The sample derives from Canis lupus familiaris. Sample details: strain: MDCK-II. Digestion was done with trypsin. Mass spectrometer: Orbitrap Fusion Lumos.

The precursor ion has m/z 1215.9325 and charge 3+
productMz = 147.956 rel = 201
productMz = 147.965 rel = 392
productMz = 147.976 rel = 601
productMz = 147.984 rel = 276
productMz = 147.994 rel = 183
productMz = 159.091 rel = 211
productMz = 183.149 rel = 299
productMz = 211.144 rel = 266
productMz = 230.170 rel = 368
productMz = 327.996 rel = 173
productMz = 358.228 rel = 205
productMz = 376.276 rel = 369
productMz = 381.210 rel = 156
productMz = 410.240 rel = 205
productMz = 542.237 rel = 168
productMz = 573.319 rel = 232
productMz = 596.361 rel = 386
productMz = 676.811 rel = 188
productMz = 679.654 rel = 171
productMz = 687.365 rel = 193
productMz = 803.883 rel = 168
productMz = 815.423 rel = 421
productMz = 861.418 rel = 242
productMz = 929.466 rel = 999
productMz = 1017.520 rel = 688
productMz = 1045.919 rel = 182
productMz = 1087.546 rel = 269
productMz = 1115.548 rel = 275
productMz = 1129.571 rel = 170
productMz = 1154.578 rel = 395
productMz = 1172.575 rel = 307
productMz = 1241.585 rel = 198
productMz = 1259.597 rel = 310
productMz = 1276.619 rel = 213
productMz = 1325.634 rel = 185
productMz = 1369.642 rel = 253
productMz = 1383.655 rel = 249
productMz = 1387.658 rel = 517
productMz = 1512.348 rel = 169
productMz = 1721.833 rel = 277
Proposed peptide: [TMT6plex]-QTNNQNWGSQPIAQQPLQGGDHSGNYGYK[TMT6plex], 99%
Calculated mass: 3644.7762 Da | Precursor mass error: -0.1 ppm | Observed mass: 3644.776 Da | Stretches of unproven order: T2-N3, P11-Q15, P16-Q18, G19-D21, S23-Y26, G27-Y28
Peaks accounted for:
productMz = 147.956 rel = 201 assignment = ?
productMz = 147.965 rel = 392 assignment = ?
productMz = 147.976 rel = 601 assignment = ?
productMz = 147.984 rel = 276 assignment = ?
productMz = 147.994 rel = 183 assignment = ?
productMz = 159.091 rel = 211 assignment = imm. W
productMz = 183.149 rel = 299 assignment = internal PI-CO
productMz = 211.144 rel = 266 assignment = internal PI
productMz = 230.170 rel = 368 assignment = tag ion
productMz = 327.996 rel = 173 assignment = ?
productMz = 358.228 rel = 205 assignment = b1
productMz = 376.276 rel = 369 assignment = y1
productMz = 381.210 rel = 156 assignment = ?
productMz = 410.240 rel = 205 assignment = internal QPIA
productMz = 542.237 rel = 168 assignment = ?
productMz = 573.319 rel = 232 assignment = b3
productMz = 596.361 rel = 386 assignment = y3
productMz = 676.811 rel = 188 assignment = ?
productMz = 679.654 rel = 171 assignment = ?
productMz = 687.365 rel = 193 assignment = b4
productMz = 803.883 rel = 168 assignment = ?
productMz = 815.423 rel = 421 assignment = b5
productMz = 861.418 rel = 242 assignment = y14²⁺
productMz = 929.466 rel = 999 assignment = b6
productMz = 1017.520 rel = 688 assignment = y7
productMz = 1045.919 rel = 182 assignment = ?
productMz = 1087.546 rel = 269 assignment = a7
productMz = 1115.548 rel = 275 assignment = b7
productMz = 1129.571 rel = 170 assignment = ?
productMz = 1154.578 rel = 395 assignment = y8
productMz = 1172.575 rel = 307 assignment = b8
productMz = 1241.585 rel = 198 assignment = b9-H2O
productMz = 1259.597 rel = 310 assignment = b9
productMz = 1276.619 rel = 213 assignment = ?
productMz = 1325.634 rel = 185 assignment = ?
productMz = 1369.642 rel = 253 assignment = b10-H2O
productMz = 1383.655 rel = 249 assignment = y11
productMz = 1387.658 rel = 517 assignment = b10
productMz = 1512.348 rel = 169 assignment = ?
productMz = 1721.833 rel = 277 assignment = y14